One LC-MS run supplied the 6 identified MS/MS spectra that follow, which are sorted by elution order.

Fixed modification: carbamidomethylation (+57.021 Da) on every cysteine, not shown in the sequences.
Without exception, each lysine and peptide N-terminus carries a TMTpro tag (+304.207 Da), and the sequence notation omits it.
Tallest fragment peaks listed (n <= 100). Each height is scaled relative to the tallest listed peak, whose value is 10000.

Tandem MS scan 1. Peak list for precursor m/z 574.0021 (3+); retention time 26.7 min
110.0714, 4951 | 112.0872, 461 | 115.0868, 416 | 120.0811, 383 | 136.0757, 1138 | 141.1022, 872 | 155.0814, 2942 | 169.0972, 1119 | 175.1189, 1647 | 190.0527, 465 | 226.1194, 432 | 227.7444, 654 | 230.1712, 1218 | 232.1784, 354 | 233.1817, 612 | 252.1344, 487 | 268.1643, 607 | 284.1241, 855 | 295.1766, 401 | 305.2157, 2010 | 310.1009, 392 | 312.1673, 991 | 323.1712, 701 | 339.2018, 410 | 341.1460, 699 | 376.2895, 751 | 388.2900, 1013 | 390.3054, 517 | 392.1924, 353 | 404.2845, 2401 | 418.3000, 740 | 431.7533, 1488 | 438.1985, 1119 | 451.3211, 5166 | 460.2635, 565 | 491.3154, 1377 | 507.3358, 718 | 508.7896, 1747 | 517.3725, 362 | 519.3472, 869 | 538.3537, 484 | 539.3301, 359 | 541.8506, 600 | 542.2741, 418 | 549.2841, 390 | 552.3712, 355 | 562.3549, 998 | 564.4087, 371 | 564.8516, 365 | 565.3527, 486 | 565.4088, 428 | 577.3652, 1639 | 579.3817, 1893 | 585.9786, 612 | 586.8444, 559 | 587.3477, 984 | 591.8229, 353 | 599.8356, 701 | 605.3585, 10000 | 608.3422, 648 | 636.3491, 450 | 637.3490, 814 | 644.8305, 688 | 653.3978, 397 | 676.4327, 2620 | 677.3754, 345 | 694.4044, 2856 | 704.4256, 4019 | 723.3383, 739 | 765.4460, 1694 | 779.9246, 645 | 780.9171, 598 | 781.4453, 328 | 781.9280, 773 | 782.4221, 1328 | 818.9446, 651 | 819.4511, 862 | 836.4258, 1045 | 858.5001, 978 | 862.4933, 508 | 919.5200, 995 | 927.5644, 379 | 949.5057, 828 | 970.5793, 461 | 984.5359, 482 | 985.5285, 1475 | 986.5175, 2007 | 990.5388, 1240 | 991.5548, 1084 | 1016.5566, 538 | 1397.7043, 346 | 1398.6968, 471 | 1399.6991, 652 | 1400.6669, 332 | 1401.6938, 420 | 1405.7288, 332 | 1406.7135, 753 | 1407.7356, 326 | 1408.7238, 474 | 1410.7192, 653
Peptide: VSNVPGPADQK
Estimated confidence: secure
Next best: -
Monoisotopic mass: 1718.9812 Da; Cleavages seen: 10 of 10; Order not shown by the fragments: none
Peak labels:
y1 451.3211
y2 579.3817
y3 694.4044
y4 765.4460
y5 862.4933
y5 2+ 431.7533
y6 919.5200
y6 2+ 460.2635
y7 2+ 508.7896
b1 404.2845
b2 491.3154
b3 605.3585
b4 704.4256
b6 858.5001
y2-NH3 562.3549
y3-NH3 677.3754
b3-H2O 587.3477
a1 376.2895
a3 577.3652
a4 676.4327
internal-GPA 226.1194
internal-PGP 252.1344
internal-PAD 284.1241
internal-PGPA 323.1712
internal-GPAD 341.1460
internal-PGPAD 438.1985
whole tag 305.2157

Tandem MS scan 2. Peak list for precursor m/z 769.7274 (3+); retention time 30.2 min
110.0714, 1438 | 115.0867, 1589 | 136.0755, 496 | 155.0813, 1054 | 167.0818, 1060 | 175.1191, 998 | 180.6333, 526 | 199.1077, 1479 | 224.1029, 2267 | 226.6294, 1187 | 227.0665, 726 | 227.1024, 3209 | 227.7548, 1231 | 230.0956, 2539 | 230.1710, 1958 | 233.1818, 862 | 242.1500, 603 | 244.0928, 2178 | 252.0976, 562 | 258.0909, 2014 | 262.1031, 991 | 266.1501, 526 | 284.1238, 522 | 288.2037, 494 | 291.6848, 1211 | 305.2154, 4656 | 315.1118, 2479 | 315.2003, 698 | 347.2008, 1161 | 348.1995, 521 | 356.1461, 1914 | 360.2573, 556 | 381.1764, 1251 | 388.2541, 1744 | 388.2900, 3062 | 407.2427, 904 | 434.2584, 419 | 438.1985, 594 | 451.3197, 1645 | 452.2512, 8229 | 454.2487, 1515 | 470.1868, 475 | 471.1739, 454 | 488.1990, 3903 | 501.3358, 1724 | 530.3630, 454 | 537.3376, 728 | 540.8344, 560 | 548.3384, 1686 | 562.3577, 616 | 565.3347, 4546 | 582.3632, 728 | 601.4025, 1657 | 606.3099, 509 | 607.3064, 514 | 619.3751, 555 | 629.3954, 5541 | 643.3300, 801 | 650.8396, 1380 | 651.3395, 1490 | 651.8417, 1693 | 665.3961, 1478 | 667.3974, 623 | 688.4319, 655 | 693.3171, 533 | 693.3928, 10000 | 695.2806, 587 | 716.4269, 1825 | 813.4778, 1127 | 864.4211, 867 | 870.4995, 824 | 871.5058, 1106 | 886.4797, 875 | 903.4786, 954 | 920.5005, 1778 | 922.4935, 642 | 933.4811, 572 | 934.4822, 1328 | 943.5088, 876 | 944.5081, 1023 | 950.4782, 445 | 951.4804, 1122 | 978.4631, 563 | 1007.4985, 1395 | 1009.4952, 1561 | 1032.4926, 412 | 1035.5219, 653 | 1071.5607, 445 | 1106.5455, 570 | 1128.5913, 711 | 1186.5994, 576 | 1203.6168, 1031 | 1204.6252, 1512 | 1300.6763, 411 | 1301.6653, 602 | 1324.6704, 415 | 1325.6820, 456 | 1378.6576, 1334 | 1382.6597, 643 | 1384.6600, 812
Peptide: M(+15.99)LQPCGPPADKPEEN
Estimated confidence: secure
Next best: -
Monoisotopic mass: 2306.1532 Da; Cleavages seen: 10 of 14; Order not shown by the fragments: P4-C5, P8-A9, P12-E13, E14-N15
Peak labels:
y2 262.1031
y4 488.1990
y5 920.5005
y6 1035.5219
y8 1203.6168
y9 1300.6763
y9 2+ 650.8396
b1 452.2512
b2 565.3347
b3 693.3928
b5 950.4782
b6 1007.4985
y2-H2O 244.0928
y4-H2O 470.1868
y4-NH3 471.1739
y5-NH3 903.4786
y8-NH3 1186.5994
b2-CH4SO 501.3358
b3-CH4SO 629.3954
b5-CH4SO 886.4797
a2 537.3376
a3 665.3961
internal-PPA 266.1501
internal-PAD 284.1238
internal-PCG 315.1118
internal-PEE 356.1461
internal-PPAD 381.1764
internal-ADK 619.3751
internal-PADK 716.4269
internal-PPADK 813.4778
whole tag 305.2154
y9 2+ M+1 651.3395
y9 2+ M+2 651.8417
y8 M+1 1204.6252

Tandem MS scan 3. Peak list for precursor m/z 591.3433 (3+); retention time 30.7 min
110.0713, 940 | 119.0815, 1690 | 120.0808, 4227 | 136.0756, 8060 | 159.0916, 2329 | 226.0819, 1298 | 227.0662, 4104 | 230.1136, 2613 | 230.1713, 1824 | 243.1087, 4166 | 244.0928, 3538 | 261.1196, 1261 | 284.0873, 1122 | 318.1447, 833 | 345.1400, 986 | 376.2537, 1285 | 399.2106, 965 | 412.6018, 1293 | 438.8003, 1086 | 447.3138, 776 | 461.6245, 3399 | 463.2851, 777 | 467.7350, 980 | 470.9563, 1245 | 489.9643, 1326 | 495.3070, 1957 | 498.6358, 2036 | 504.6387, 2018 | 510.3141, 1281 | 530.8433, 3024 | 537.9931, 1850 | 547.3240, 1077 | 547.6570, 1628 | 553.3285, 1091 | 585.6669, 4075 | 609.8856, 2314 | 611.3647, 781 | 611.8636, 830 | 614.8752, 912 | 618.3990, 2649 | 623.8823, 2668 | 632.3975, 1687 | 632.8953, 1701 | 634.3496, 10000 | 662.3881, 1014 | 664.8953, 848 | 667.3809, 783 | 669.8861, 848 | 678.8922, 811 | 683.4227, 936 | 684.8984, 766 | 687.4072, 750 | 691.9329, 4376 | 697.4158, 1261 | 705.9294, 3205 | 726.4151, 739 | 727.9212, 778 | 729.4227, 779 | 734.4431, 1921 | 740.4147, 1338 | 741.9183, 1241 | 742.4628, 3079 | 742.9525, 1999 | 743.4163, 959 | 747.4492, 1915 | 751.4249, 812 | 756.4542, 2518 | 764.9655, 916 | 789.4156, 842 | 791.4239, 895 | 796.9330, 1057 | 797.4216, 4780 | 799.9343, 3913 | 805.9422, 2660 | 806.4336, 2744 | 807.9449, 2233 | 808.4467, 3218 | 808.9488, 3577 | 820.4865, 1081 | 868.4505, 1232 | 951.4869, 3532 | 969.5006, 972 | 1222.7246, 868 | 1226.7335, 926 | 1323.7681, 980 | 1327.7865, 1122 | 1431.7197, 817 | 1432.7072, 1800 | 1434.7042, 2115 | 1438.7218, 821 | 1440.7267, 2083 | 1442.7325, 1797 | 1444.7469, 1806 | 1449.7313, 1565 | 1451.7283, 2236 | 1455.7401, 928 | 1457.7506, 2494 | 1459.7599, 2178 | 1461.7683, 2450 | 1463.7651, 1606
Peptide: KRPSWFTQN
Estimated confidence: probable
Next best: -
Monoisotopic mass: 1771.0026 Da; Cleavages seen: 5 of 8; Order not shown by the fragments: K1-R2, P3-W5
Peak labels:
y2 261.1196
b2 2+ 447.3138
b5 2+ 632.3975
b6 2+ 705.9294
b7 2+ 756.4542
b8 2+ 820.4865
y2-H2O 243.1087
y2-NH3 244.0928
y3-NH3 345.1400
b2-NH3 2+ 438.8003
b4-NH3 2+ 530.8433
b5-NH3 2+ 623.8823
b6-NH3 2+ 697.4158
b7-H2O 2+ 747.4492
parent-NH3 3+ 585.6669
immonium F 120.0808
immonium W 159.0916
b5 2+ M+1 632.8953

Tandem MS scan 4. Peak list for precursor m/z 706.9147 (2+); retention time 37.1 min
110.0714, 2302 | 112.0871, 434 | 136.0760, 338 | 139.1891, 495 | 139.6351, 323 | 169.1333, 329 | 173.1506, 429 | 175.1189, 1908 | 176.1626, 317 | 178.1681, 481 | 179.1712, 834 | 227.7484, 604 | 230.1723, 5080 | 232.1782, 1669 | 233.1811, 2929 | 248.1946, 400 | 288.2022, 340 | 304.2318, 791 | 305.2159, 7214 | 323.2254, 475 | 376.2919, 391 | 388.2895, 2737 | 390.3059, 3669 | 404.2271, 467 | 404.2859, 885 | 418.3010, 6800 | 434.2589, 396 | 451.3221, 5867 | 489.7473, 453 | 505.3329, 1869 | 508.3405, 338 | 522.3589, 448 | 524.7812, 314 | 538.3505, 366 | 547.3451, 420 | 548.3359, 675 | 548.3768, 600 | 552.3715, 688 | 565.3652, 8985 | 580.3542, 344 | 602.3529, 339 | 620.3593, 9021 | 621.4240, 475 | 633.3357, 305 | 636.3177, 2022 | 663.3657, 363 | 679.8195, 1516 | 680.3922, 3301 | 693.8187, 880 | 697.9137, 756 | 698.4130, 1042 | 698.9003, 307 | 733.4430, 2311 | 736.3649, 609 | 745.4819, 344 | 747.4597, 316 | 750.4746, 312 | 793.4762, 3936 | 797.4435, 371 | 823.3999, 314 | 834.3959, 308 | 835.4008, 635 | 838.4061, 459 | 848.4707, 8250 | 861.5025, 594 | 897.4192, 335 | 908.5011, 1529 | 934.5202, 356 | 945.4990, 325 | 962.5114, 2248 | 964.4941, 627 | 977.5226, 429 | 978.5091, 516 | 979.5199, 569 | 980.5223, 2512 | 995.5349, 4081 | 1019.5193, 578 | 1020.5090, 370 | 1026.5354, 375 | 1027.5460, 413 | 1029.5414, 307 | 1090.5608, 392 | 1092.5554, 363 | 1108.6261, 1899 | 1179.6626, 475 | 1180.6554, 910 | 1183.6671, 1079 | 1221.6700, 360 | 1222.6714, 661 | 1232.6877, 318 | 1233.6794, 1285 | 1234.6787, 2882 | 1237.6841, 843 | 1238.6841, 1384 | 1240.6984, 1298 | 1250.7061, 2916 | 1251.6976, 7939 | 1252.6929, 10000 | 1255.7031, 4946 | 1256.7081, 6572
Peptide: LSDLDNK
Estimated confidence: secure
Next best: -
Monoisotopic mass: 1411.8168 Da; Cleavages seen: 6 of 6; Order not shown by the fragments: none
Peak labels:
y1 451.3221
y2 565.3652
y3 680.3922
y4 793.4762
y5 908.5011
y6 995.5349
b1 418.3010
b2 505.3329
b3 620.3593
b4 733.4430
b5 848.4707
b6 962.5114
y2-NH3 548.3359
y3-NH3 663.3657
y6-H2O 977.5226
y6-NH3 978.5091
b3-H2O 602.3529
a1 390.3059
a6 934.5202
parent-H2O 2+ 697.9137
whole tag 305.2159
parent-H2O 2+ M+1 698.4130
y6-NH3 M+1 979.5199

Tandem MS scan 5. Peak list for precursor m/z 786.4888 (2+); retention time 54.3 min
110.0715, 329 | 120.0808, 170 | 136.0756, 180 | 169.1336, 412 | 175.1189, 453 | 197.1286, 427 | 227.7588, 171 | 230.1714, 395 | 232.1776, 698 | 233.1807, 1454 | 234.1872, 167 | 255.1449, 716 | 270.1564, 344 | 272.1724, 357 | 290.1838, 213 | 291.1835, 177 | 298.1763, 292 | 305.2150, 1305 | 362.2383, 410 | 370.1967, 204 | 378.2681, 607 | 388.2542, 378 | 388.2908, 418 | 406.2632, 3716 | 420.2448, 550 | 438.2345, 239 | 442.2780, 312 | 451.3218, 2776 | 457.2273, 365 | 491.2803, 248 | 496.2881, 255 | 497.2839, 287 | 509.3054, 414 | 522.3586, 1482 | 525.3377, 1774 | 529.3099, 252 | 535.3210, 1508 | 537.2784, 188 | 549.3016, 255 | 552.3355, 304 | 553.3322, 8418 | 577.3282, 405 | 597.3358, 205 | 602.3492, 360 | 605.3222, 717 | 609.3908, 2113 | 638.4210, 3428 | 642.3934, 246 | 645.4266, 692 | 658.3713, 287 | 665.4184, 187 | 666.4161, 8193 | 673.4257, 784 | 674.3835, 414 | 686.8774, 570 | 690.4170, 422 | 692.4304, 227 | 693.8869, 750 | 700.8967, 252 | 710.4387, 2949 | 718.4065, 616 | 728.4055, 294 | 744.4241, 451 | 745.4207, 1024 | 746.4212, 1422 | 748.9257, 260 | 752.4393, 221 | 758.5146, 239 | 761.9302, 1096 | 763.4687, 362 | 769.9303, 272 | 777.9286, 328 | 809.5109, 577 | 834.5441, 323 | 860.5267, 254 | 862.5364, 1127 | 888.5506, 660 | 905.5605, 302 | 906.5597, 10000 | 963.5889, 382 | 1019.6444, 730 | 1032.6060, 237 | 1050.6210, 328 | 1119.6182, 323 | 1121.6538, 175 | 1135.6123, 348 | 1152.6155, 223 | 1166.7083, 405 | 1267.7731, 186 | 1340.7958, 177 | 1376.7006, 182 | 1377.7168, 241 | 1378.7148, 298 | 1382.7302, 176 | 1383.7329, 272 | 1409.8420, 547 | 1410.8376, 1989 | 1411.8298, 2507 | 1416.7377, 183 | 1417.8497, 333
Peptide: TFIPVTSAK
Estimated confidence: secure
Next best: -
Monoisotopic mass: 1570.9580 Da; Cleavages seen: 8 of 8; Order not shown by the fragments: none
Peak labels:
y1 451.3218
y2 522.3586
y3 609.3908
y4 710.4387
y5 809.5109
y6 906.5597
y7 1019.6444
y8 1166.7083
b1 406.2632
b2 553.3322
b3 666.4161
b4 763.4687
b5 862.5364
b6 963.5889
b7 1050.6210
b8 1121.6538
y4-H2O 692.4304
y6-H2O 888.5506
b2-H2O 535.3210
b7-H2O 1032.6060
a1 378.2681
a2 525.3377
a3 638.4210
a5 834.5441
internal-PV-CO 169.1336
internal-PV 197.1286
internal-PVT 298.1763
immonium F 120.0808
whole tag 305.2150

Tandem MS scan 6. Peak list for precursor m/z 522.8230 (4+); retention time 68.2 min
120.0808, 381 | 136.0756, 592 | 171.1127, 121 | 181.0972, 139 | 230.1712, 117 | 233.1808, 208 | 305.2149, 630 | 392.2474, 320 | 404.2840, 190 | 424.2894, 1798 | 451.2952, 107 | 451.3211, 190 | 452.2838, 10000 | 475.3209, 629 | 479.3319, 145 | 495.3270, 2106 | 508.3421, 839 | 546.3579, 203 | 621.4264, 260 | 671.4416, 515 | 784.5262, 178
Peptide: VAPVINNGSPTILGK
Estimated confidence: probable
Next best: -
Monoisotopic mass: 2087.2600 Da; Cleavages seen: 7 of 14; Order not shown by the fragments: P3-V4, N6-I12
Peak labels:
y1 451.3211
y2 508.3421
y3 621.4264
b1 404.2840
b2 475.3209
b4 671.4416
b5 784.5262
whole tag 305.2149

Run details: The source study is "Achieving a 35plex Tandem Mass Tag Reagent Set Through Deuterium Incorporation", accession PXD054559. This sample is of Homo sapiens origin. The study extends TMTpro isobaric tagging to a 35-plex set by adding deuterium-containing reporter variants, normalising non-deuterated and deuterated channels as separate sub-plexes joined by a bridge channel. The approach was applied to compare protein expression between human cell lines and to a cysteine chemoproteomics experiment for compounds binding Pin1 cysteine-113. Cell lysis in 8 M urea/EPPS, reduction (TCEP), alkylation (iodoacetamide), chloroform-methanol precipitation, Lys-C/trypsin digestion, TMTpro/TMTproD labelling with bridge channel, pooling, Sep-Pak desalting; Orbitrap Exploris 480 / Eclipse LC-MS/MS. Recorded for this sample: material: cells. Digestion enzyme: trypsin. Peptides were fragmented with HCD.